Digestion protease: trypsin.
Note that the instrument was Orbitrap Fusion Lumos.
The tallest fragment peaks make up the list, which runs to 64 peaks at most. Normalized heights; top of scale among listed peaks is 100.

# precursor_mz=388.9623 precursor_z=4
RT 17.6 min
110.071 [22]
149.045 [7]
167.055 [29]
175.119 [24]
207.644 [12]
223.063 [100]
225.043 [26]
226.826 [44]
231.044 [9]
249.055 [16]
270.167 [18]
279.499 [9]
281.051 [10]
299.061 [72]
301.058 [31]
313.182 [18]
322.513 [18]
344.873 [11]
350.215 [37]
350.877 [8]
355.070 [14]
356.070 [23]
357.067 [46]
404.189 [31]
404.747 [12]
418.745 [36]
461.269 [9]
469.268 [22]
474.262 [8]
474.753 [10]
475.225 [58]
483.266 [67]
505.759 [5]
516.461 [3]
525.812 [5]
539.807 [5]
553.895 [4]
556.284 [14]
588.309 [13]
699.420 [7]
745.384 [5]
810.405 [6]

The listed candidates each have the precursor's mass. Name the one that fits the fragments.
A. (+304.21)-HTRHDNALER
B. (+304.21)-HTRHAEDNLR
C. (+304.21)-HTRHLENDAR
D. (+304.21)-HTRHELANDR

Chosen: D ((+304.21)-HTRHELANDR).

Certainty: 99%
Matched peaks: 175.119 -> y1+ +R, 404.189 -> y3+ +ND, 475.225 -> y4+ +A, 588.309 -> y5+ +L, 505.759 -> y8++ +RHE, 556.284 -> y9++ +T, 699.420 -> b3+ +(+304.21)-HTR, 350.215 -> b3++, 418.745 -> b4++ +H, 279.499 -> b4+++, 483.266 -> b5++ +E, 322.513 -> b5+++, 539.807 -> b6++ +L, 474.262 -> b5-H2O++, 474.753 -> b5-NH3++, 110.071 -> imm H